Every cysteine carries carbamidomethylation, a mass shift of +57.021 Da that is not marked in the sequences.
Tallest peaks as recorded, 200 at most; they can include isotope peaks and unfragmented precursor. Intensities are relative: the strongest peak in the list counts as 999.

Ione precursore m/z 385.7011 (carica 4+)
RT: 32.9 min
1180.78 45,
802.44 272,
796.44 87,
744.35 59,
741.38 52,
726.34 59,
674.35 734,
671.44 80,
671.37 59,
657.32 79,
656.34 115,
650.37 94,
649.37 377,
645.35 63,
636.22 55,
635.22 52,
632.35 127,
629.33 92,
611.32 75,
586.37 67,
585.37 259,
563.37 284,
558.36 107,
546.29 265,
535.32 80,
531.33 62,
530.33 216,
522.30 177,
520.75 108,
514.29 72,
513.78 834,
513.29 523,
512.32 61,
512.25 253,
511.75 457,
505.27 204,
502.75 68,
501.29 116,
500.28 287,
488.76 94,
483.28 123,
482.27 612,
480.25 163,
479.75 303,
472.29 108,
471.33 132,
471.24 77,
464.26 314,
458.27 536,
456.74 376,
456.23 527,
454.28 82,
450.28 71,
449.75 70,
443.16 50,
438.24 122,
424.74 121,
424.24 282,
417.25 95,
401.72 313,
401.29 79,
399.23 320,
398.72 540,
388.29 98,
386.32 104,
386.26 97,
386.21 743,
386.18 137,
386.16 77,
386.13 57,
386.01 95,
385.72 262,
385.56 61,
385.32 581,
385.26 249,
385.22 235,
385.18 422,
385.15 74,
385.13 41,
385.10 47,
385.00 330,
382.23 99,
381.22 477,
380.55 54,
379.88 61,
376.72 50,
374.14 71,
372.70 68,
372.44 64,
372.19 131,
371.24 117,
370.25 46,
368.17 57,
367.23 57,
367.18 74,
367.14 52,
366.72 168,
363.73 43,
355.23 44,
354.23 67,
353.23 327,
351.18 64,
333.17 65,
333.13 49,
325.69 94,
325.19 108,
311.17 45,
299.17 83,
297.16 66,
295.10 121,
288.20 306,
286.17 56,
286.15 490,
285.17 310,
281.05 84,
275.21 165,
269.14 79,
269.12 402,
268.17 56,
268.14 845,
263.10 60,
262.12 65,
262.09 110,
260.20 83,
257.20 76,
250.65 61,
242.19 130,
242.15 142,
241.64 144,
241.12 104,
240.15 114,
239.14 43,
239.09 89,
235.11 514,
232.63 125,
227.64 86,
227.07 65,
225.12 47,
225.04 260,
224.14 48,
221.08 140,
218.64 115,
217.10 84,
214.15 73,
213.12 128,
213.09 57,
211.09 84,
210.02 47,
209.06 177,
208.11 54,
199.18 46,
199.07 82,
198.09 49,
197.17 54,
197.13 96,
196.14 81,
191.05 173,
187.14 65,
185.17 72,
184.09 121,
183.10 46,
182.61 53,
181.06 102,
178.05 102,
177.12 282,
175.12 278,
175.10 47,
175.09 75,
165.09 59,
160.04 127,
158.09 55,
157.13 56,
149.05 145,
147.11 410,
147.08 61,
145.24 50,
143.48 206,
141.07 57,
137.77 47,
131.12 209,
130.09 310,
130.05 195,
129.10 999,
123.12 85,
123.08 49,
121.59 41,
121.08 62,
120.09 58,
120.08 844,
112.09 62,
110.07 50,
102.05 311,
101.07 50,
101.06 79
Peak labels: a1 102.05 | immonium R-NH3 112.09 | immonium F 120.08 | immonium F M+1 121.08 | y1-H2O 129.10 | y1-NH3 130.09 | y1 147.11 | b4-H2O²⁺ 241.64 | b4²⁺ 250.65 | y2-H2O 257.20 | b2-H2O 268.14 | y4²⁺ 268.17 | b2-NH3 269.12 | b2-H2O M+1 269.14 | y2 275.21 | b2 286.15 | y5²⁺ 325.19 | y5²⁺ M+1 325.69 | y6-CH4SO²⁺ 366.72 | y6-CH4SO²⁺ M+1 367.23 | a3 371.24 | b3-H2O 381.22 | b3-H2O M+1 382.23 | y3 388.29 | y6²⁺ 398.72 | b3 399.23 | y7-CH4SO²⁺ 424.24 | y7-CH4SO²⁺ M+1 424.74 | y7²⁺ 456.23 | y7²⁺ M+1 456.74 | y4-CH4SO 471.33 | a4 472.29 | b4-H2O 482.27 | b4-H2O M+1 483.28 | y8-CH4SO²⁺ 488.76 | b4 500.28 | b4 M+1 501.29 | y8-H2O²⁺ 511.75 | y8-H2O²⁺ M+1 512.25 | y8²⁺ 520.75 | y4 535.32 | y5-CH4SO 585.37 | y5-CH4SO M+1 586.37 | b5-H2O 611.32 | b5 629.33 | y5-NH3 632.35 | y5 649.37 | y5 M+1 650.37 | b6-H2O 726.34 | b6 744.35 | y6 796.44
Sequences that fit:
#1 ERITEDFNM[Oxidation]LKK (99%)
Monoisotopic mass: 1538.7763 Da | Mass error: -0.6 ppm | Matched intensity: 39% | Backbone bonds with an ion: 10 of 11 | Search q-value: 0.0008 | Protein match: Mitotic chromosome and X-chromosome-associated protein mix-1 (mix-1, Q09591) | Position in protein: 1021-1032 | Organism: Caenorhabditis elegans | Observed mass: 1538.775 Da | Residues whose order the peaks leave open: E1-R2

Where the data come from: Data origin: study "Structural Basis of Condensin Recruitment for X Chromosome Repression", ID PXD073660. Species of origin: Caenorhabditis elegans. Recorded for this sample: treatment: BS3 cross-linking; dose: 0.5 mM BS3; extract: in-gel trypsin digest of cross-linked bands. Protease: trypsin. Instrument | Orbitrap Ascend.